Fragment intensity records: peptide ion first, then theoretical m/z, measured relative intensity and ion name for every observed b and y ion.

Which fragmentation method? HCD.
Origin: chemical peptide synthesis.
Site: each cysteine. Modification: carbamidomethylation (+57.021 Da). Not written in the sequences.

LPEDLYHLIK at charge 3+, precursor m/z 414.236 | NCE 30
147.113 77 y1
211.144 5 b2
255.674 23 y4(2+)
260.197 46 y2
337.205 8 y5(2+)
373.281 49 y3
393.747 15 y6(2+)
434.714 69 b7(2+)
451.261 18 y7(2+)
455.214 31 b4
491.256 5 b8(2+)
510.340 44 y4
515.782 21 y8(2+)
564.308 100 y9(2+)
673.403 44 y5
786.487 28 y6
868.420 28 b7
901.514 59 y7
981.504 13 b8
1030.557 54 y8

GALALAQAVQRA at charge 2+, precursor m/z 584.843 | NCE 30
129.066 4 b2
242.150 62 b3
246.156 12 y2
313.187 58 b4
336.693 2 y6(2+)
374.215 18 y3
426.271 14 b5
428.754 2 y8(2+)
473.283 24 y4
497.308 10 b6
544.320 33 y5
625.367 3 b7
672.379 54 y6
696.404 4 b8
743.416 100 y7
795.472 3 b9
856.500 59 y8
927.537 30 y9

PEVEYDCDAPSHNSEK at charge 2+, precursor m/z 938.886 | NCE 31
147.113 7 y1
227.103 100 b2
326.171 41 b3
363.187 7 y3
455.214 39 b4
477.230 20 y4
614.289 17 y5
618.277 9 b5
701.321 7 y6
733.304 16 b6
757.796 8 b13(2+)
798.374 76 y7
825.839 11 y14(2+)
869.411 41 y8
984.438 14 y9
1008.362 10 b8
1144.469 29 y10
1259.496 30 y11
1422.559 30 y12
1551.602 24 y13
1650.670 9 y14

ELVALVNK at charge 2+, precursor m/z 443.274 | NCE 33
147.113 16 y1
243.134 24 b2
261.156 94 y2
322.211 2 y6(2+)
342.202 3 b3
360.224 56 y3
473.308 55 y4
544.345 100 y5
643.414 51 y6
756.498 3 y7

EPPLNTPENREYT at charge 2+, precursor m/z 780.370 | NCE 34
120.066 5 y1
227.103 16 b2
283.129 5 y2
324.155 7 b3
437.239 2 b4
454.709 4 y7(2+)
551.282 2 b5
568.273 6 y4
574.788 1 b10(2+)
652.330 2 b6
667.323 6 y11(2+)
682.315 25 y5
715.849 31 y12(2+)
749.383 1 b7
811.358 6 y6
908.411 100 y7
1009.458 40 y8
1123.501 39 y9
1236.585 13 y10
1333.638 45 y11

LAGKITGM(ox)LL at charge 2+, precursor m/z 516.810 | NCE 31
132.102 21 y1
185.128 48 b2
242.150 3 b3
245.186 39 y2
370.245 10 b4
394.720 30 b8(2+)
451.262 3 b9(2+)
483.329 10 b5
550.291 7 y5
584.377 9 b6
641.398 22 b7
663.375 4 y6
788.433 100 b8
791.470 3 y7
848.491 58 y8
901.518 24 b9
919.528 37 y9

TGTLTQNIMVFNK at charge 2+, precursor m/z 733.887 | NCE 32
147.113 49 y1
159.076 26 b2
260.124 77 b3
261.156 66 y2
373.208 9 b4
408.224 100 y3
474.256 9 b5
507.293 49 y4
602.314 6 b6
638.333 51 y5
716.357 11 b7
751.417 23 y6
829.441 9 b8
865.460 46 y7
960.482 3 b9
993.519 37 y8
1094.566 74 y9
1207.650 17 y10

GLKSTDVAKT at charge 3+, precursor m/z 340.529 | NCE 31
120.066 25 y1
171.113 32 b2
209.637 5 y4(2+)
248.160 63 y2
299.208 14 b3
319.198 100 y3
386.240 17 b4
418.266 30 y4
425.237 11 y8(2+)
487.287 13 b5
533.293 13 y5
602.314 71 b6
721.373 6 y7

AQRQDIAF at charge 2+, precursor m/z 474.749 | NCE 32
166.086 57 y1
200.103 3 b2
237.123 20 y2
300.148 16 b5(2+)
356.204 4 b3
356.690 1 b6(2+)
484.263 3 b4
599.290 100 b5
712.374 42 b6
749.394 4 y6
783.411 32 b7

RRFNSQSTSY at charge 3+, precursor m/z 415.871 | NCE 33
157.108 2 b2(2+)
182.081 100 y1
269.113 29 y2
287.664 5 b4(2+)
313.210 2 b2
331.180 12 b5(2+)
395.209 34 b6(2+)
438.725 28 b7(2+)
489.249 32 b8(2+)
532.765 31 b9(2+)
661.353 2 b5
977.491 3 b8

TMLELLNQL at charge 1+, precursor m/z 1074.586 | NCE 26
233.095 8 b2
260.160 13 y2
346.180 14 b3
374.203 13 y3
475.222 54 b4
487.287 19 y4
588.306 100 b5
600.372 23 y5
701.390 68 b6
729.414 4 y6
815.433 27 b7
842.498 6 y7
943.492 54 b8